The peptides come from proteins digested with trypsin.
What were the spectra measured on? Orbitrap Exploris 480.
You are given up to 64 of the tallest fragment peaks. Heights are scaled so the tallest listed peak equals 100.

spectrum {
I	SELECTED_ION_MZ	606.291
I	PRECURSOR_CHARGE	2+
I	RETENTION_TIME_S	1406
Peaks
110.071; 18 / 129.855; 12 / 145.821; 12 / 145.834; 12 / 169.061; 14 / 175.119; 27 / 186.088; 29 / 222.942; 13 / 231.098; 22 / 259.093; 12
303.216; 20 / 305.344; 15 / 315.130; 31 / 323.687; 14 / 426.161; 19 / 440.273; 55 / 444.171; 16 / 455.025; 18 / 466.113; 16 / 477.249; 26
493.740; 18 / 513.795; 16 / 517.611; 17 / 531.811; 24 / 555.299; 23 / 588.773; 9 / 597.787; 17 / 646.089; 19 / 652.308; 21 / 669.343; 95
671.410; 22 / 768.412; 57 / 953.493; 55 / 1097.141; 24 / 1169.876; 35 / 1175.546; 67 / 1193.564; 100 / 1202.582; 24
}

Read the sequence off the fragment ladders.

The neutral mass is 1210.567 Da for the 2+ precursor at m/z 606.291.

Here is the y series, read from the C-terminus and starting from water plus a proton (19.018):
y1 175.119: +156.101 = R
y2 303.216: +128.097 = K
y3 440.273: +137.057 = H
y4 555.299: +115.026 = D
y5 669.343: +114.044 = N
y6 768.412: +99.069 = V
y8 953.493: +185.081 = a gap, perhaps A + N, or G + Q
Remainder from the last y ion to MH+: 258.08 = a gap consistent with E + E

We read the b series from the N-terminus, starting from a proton (1.007):
b2 259.093: +258.086 = a gap consistent with E + E
b4 444.171: +185.078 = a gap, perhaps A + N, or G + Q

These singly charged ions give only part of the sequence: {258.086}{185.078}VNDHKR.

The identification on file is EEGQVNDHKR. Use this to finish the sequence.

258.086 Da is EE, whose residues add up to 258.085.
185.078 Da is GQ, whose residues add up to 185.080.
The peptide's calculated mass is 1210.569 Da.

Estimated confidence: almost certain
What each peak is:
Imm-H	110.071
y1	175.119
GQ internal	186.088
a2	231.098
b2	259.093
y2	303.216
EGQ internal	315.130
b4-H2O	426.161
y3	440.273
b4	444.171
y8(2+)	477.249
y4	555.299
y5	669.343
y6	768.412
y8	953.493